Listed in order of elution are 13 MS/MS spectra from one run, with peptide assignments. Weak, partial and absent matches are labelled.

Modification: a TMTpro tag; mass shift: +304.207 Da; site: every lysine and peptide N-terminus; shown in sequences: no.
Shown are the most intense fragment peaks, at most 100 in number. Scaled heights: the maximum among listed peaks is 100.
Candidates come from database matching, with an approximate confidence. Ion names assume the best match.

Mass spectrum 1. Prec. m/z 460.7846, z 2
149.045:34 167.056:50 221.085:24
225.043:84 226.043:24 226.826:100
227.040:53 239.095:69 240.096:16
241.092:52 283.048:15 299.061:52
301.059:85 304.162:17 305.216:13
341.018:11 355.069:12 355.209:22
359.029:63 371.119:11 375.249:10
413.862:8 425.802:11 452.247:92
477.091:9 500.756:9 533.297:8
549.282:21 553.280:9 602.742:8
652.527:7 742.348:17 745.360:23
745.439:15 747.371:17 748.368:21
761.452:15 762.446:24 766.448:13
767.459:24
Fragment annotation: none made
Proposed sequence: no reliable match

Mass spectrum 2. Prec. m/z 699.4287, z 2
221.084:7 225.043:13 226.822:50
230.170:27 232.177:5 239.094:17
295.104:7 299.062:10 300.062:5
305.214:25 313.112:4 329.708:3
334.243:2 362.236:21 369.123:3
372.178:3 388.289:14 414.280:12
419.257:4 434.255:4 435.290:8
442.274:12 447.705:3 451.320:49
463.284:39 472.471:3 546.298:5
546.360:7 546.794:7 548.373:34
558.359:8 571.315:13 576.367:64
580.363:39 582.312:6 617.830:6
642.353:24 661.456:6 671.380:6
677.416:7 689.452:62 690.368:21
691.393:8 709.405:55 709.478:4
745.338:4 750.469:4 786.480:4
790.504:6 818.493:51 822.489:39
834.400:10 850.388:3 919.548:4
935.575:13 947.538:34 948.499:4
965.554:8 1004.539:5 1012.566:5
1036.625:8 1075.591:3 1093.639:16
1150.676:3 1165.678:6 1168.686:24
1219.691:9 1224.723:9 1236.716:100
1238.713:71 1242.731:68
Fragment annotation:
* 576.367 = b3
* 689.452 = b4
* 709.405 = y3
* 818.493 = b5
* 451.320 = y1
* 580.363 = y2
* 463.284 = b2
* 822.489 = y4
* 548.373 = a3
* 947.538 = b6
* 305.214 = tag ion
* 362.236 = b1
* 935.575 = y5
* 691.393 = y3-H2O
* 435.290 = a2
* 1036.625 = y6
* 558.359 = b3-H2O
* 661.456 = a4
* 790.504 = a5
* 919.548 = a6
* 372.178 = internal IEE
* 334.243 = a1
Proposed sequence: GTIIEEK, confident
Mods: only the fixed ones | Precursor error: +0.4 ppm | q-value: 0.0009

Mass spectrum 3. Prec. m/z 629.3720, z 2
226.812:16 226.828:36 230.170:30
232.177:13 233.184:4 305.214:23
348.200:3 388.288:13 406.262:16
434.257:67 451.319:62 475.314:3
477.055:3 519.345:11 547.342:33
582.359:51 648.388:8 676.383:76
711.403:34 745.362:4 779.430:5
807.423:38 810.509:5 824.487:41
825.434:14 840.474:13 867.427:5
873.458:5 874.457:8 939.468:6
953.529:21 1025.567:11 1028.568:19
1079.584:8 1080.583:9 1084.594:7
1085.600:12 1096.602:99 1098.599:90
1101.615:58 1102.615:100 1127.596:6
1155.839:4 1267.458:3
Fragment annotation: none made
Proposed sequence: no peptide assigned

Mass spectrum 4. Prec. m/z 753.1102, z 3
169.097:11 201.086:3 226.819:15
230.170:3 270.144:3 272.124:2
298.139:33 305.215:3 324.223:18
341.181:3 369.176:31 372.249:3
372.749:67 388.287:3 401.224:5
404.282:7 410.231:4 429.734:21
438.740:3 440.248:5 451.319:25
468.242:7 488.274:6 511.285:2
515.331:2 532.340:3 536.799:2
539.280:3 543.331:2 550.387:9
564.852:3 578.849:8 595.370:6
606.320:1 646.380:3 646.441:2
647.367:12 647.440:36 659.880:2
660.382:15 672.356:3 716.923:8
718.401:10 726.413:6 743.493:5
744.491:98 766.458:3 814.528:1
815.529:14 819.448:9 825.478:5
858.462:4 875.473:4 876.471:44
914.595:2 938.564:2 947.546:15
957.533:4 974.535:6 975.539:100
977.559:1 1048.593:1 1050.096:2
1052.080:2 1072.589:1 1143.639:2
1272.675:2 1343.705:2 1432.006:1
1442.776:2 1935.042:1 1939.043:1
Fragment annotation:
* 975.539 = b7
* 744.491 = y4
* 372.749 = y4++
* 876.471 = b6
* 647.440 = y3
* 298.139 = internal PAE
* 369.176 = internal PAEA
* 451.319 = y1
* 324.223 = y3++
* 947.546 = a7
* 815.529 = y5
* 647.367 = b3
* 169.097 = internal PA
* 718.401 = b4
* 550.387 = y2
* 819.448 = b5
* 404.282 = b1
* 468.242 = internal PAEAV
* 957.533 = b7-H2O
* 858.462 = b6-H2O
* 201.086 = internal AE
* 305.215 = tag ion
* 539.280 = internal PAEAVA
* 532.340 = b2
* 1442.776 = b12
* 1272.675 = b10
* 272.124 = internal AEA
* 1343.705 = b11
* 1143.639 = b9
* 914.595 = y6
* 1072.589 = b8
Proposed sequence: VQDATGVPAEAVAPPVK, fairly confident
Mods: only the fixed ones | Precursor error: +5.0 ppm | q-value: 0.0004

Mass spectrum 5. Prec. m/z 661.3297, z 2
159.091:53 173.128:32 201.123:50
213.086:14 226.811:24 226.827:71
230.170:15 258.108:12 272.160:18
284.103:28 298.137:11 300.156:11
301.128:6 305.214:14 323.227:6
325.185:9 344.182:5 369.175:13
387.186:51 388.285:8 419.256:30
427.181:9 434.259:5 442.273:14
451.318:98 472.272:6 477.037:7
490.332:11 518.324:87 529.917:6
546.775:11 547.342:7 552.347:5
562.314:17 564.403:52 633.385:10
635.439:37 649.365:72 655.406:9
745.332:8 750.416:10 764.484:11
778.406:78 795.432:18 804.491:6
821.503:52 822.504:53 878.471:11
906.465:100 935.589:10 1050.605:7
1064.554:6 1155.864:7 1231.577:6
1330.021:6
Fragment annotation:
* 906.465 = b5
* 518.324 = b2
* 778.406 = b4
* 649.365 = b3
* 159.091 = immonium W
* 419.256 = b1
* 305.214 = tag ion
* 213.086 = y2-NH3
* 490.332 = a2
* 878.471 = a5
* 750.416 = a4
Proposed sequence: NVMEQWNP, tentative

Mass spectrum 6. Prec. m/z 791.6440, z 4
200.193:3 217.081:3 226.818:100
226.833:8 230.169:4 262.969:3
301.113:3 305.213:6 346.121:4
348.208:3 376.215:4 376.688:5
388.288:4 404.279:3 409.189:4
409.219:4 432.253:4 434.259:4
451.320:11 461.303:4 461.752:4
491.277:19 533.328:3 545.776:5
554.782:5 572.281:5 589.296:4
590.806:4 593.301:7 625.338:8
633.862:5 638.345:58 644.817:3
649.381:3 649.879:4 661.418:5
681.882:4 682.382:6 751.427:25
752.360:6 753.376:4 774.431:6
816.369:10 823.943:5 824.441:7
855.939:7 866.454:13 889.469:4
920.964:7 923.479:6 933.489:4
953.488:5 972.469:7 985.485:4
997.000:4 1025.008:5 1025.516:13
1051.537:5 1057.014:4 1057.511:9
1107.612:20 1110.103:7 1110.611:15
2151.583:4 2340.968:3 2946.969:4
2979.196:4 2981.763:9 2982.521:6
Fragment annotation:
* 638.345 = b3
* 751.427 = b4
* 491.277 = b2
* 866.454 = b5
* 816.369 = y6
* 1057.511 = y15++ 13C
* 855.939 = y11++
* 824.441 = y11-CH4SO++ 13C
* 923.479 = b6
* 305.213 = tag ion
* 1025.008 = y15-CH4SO++
* 823.943 = y11-CH4SO++
* 661.418 = internal DIK
* 572.281 = y4
* 1051.537 = b7
* 409.219 = y3
* 1057.014 = y15++
* 346.121 = internal SEE
* 301.113 = internal DGQ
Proposed sequence: GEFIDGQGSEESFDIKPM(ox)YYAR, fairly confident
Mods: oxidation on M18 | Precursor error: +0.1 ppm | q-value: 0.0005

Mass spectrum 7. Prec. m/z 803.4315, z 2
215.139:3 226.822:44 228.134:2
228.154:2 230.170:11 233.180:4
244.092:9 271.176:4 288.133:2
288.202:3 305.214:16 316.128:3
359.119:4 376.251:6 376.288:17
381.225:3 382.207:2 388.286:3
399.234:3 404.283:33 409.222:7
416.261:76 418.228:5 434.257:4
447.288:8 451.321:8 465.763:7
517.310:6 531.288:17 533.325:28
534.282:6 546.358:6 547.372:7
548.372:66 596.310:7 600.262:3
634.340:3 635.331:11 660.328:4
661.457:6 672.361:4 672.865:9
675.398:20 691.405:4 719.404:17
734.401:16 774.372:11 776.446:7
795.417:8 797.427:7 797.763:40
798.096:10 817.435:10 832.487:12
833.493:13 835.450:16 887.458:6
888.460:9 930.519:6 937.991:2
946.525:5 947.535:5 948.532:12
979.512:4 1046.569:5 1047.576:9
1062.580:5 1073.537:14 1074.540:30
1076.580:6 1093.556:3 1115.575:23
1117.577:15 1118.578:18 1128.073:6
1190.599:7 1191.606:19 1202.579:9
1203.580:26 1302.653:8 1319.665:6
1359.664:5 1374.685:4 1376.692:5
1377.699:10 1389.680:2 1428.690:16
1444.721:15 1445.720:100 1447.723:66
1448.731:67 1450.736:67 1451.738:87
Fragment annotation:
* 416.261 = y3
* 404.283 = b1
* 533.325 = b2
* 376.288 = a1
* 531.288 = y4
* 719.404 = b3
* 305.214 = tag ion
* 1073.537 = y8
* 832.487 = b4
* 774.372 = y6
* 1202.579 = y9
* 1190.599 = b7
* 887.458 = y7
* 947.535 = b5 13C
* 946.525 = b5
* 271.176 = y2-NH3
* 660.328 = y5
* 691.405 = a3
* 399.234 = y3-NH3
* 288.202 = y2
Proposed sequence: VEWLNEDQLR, fairly confident
Mods: only the fixed ones | Precursor error: +0.1 ppm | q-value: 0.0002
Likely also present: GGDTVTLNETDLTQIPK (3+), giving y1 451.321, b3 534.282, y2 548.372, b4 635.331, y3 661.457, b5 734.401, b6 835.450, b7 948.532, b8 1062.580

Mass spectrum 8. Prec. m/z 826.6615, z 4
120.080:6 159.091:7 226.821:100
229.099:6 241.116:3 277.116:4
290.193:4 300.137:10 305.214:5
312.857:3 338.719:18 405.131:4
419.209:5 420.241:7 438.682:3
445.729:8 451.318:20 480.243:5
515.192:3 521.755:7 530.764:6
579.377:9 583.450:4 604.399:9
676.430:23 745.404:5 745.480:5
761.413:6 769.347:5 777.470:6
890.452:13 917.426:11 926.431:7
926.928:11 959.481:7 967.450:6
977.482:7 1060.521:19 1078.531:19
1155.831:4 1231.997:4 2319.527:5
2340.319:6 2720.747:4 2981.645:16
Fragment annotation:
* 676.430 = y3
* 451.318 = y1
* 338.719 = y3++
* 926.928 = b13++ 13C
* 917.426 = b13-H2O++
* 579.377 = y2
* 159.091 = immonium W
* 420.241 = b1
* 926.431 = b13++
* 777.470 = y4
* 120.080 = immonium F
* 967.450 = b14-NH3++
* 769.347 = b10++
* 305.214 = tag ion
* 290.193 = y2++
Proposed sequence: DQM(ox)PVRDMEDNVTVWNFETPQK, tentative; or DQMPVRDM(ox)EDNVTVWNFETPQK, doubtful

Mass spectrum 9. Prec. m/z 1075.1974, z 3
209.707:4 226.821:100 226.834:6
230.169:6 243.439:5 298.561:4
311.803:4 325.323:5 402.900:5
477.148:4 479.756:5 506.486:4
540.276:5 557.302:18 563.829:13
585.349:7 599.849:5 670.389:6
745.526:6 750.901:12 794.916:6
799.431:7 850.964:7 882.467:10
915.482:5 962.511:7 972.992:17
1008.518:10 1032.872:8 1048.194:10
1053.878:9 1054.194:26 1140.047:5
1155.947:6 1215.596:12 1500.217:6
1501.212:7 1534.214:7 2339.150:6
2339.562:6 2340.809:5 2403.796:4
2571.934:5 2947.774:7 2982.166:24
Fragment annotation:
* 557.302 = y5
* 972.992 = b13++
* 563.829 = b5++
* 1215.596 = y11-CH4SO
* 750.901 = b9++
* 882.467 = y8-CH4SO
* 1008.518 = b14++
* 850.964 = b11++
* 799.431 = y7
* 670.389 = y6
* 540.276 = y5-NH3
* 915.482 = b12++
Proposed sequence: KGSMNASTDSLEDAFDM(ox)ELPVEGR, fairly confident
Mods: oxidation on M17 | Precursor error: +1.0 ppm | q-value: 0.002

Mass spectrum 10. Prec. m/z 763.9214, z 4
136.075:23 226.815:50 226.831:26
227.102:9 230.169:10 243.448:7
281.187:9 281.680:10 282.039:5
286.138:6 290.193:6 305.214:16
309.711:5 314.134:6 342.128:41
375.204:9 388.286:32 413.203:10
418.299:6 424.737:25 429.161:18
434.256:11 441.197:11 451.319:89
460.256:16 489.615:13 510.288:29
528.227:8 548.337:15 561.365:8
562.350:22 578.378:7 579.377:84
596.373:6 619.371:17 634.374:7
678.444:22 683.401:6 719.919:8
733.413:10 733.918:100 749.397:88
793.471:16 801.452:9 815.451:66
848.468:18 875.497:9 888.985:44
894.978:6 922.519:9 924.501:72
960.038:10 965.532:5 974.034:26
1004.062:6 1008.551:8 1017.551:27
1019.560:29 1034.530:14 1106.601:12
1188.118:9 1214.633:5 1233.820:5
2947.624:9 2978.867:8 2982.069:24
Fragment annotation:
* 733.918 = b8++
* 451.319 = y1
* 749.397 = b4
* 579.377 = y2
* 924.501 = b11++
* 815.451 = b9++
* 888.985 = b10++
* 342.128 = internal PED
* 1019.560 = y6
* 510.288 = y6++
* 1017.551 = b13++
* 974.034 = b12++
* 136.075 = immonium Y
* 562.350 = y2-NH3
* 678.444 = y3
* 848.468 = b5
* 429.161 = internal SPED
* 619.371 = internal ADK
* 793.471 = y4
* 305.214 = tag ion
* 548.337 = internal DK
* 1034.530 = b7
* 1106.601 = y7
* 434.256 = b1
* 441.197 = internal PEDV
* 413.203 = internal VSPE
* 281.680 = y2-NH3++
* 1188.118 = b16++
* 227.102 = internal PE
* 922.519 = y5
* 1008.551 = b13-H2O++
* 561.365 = y2-H2O
* 634.374 = b3
* 314.134 = internal SPE
* 596.373 = internal KY
* 290.193 = y2++
* 286.138 = internal DVA
* 965.532 = b12-NH3++
Proposed sequence: ESLDVADKYFAVSPEDVQK, confident
Mods: only the fixed ones | Precursor error: -0.7 ppm | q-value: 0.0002

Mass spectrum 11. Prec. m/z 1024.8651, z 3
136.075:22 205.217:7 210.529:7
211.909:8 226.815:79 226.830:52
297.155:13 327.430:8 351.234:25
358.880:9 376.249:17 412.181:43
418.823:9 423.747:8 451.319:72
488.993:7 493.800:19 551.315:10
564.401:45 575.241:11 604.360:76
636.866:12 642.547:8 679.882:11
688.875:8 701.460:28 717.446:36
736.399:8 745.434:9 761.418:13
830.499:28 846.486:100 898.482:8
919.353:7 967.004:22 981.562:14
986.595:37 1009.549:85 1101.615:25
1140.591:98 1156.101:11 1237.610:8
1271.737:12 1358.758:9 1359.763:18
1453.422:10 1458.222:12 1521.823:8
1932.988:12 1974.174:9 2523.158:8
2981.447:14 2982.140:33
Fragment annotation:
* 846.486 = b5
* 1140.591 = b7
* 1009.549 = b6
* 604.360 = b3
* 451.319 = y1
* 564.401 = y2
* 412.181 = internal PAQD
* 986.595 = y6
* 717.446 = b4
* 830.499 = y4
* 701.460 = y3
* 351.234 = y3++
* 1101.615 = y7
* 136.075 = immonium Y
* 967.004 = y15++
* 493.800 = y6++
* 376.249 = b1
* 981.562 = a6
* 761.418 = y11++
* 297.155 = internal PAQ
* 1271.737 = y9
* 1932.988 = y15
* 679.882 = y10++
* 575.241 = internal PAQDY
* 551.315 = y7++
* 1358.758 = y10
* 1521.823 = y11
Proposed sequence: ALDIEYMPAQDYSGLDGVEHIK, confident
Mods: only the fixed ones | Precursor error: -1.2 ppm | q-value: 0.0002

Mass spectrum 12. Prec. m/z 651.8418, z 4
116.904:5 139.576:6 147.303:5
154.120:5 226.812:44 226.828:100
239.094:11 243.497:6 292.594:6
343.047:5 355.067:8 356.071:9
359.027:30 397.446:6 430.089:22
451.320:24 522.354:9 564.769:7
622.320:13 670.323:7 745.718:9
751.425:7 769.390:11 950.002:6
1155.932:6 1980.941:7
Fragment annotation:
* 451.320 = y1
* 622.320 = b3
* 769.390 = b4
* 522.354 = y2
* 751.425 = y4
Proposed sequence: EMGFTGNSVEELIAANDAK, fairly confident
Mods: only the fixed ones | Precursor error: -0.7 ppm | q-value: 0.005

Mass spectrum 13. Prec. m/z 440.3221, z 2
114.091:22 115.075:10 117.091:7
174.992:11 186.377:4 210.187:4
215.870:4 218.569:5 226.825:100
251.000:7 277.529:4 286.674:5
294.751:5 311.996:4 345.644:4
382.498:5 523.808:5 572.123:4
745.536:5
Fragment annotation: none made
Proposed sequence: unidentified

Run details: This one is from Bdellovibrio bacteriovorus HD100. The sample: strain: HD100 and K-12 MG1655; material: cell pellet; genotype: wild type; medium: Ca/HEPES buffer. The digestion used trypsin. Instrument: Orbitrap Fusion Lumos.